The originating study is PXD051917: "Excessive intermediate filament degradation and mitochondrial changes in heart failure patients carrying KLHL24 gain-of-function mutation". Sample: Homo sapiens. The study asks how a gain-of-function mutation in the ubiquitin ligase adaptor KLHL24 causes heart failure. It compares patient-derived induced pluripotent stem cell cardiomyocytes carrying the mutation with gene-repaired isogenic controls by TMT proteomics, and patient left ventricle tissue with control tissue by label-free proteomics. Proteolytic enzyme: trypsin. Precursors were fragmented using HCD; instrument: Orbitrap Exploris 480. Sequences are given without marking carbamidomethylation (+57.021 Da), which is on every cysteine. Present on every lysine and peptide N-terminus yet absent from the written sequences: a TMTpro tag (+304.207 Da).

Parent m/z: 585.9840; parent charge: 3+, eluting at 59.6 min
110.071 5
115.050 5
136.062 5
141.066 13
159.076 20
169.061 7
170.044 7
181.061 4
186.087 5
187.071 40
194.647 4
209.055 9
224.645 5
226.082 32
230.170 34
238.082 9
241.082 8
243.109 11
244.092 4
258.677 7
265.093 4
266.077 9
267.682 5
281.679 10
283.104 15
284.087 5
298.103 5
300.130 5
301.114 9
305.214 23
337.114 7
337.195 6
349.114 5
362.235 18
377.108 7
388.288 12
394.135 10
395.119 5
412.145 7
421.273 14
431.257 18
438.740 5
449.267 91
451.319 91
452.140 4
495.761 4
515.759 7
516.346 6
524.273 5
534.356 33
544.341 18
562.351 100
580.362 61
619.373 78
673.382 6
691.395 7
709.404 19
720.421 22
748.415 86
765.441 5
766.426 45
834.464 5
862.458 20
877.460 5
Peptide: GSIGENQGEEK
Probability correct: 0.99
Modifications: only the fixed ones
Elemental formula: C61[13C]14H124N16[15N]4O27
Calculated mass: 1754.9296 Da
Intensity explained: 80%
Cleavages seen: 10 of 10
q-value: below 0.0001
Observed mass: 1754.930 Da
Order taken from the database: none
Fragment assignments: 451.32 [y1], 580.36 [y2], 709.40 [y3], 766.43 [y4], 362.24 [b1], 449.27 [b2], 562.35 [b3], 619.37 [b4], 748.42 [b5], 862.46 [b6], 281.68 [y2-H2O++], 691.40 [y3-H2O], 877.46 [y5-NH3], 438.74 [y5-H2O++], 495.76 [y6-H2O++], 431.26 [b2-H2O], 544.34 [b3-H2O], 421.27 [a2], 534.36 [a3], 720.42 [a5], 834.46 [a6], 159.08 [internal GE-CO], 169.06 [internal GE-H2O], 186.09 [internal QG], 187.07 [internal GE], 226.08 [internal EN-H2O], 243.11 [internal NQ], 244.09 [internal EN], 283.10 [internal GEN-H2O], 300.13 [internal NQG], 301.11 [internal GEN], 305.21 [intact tag]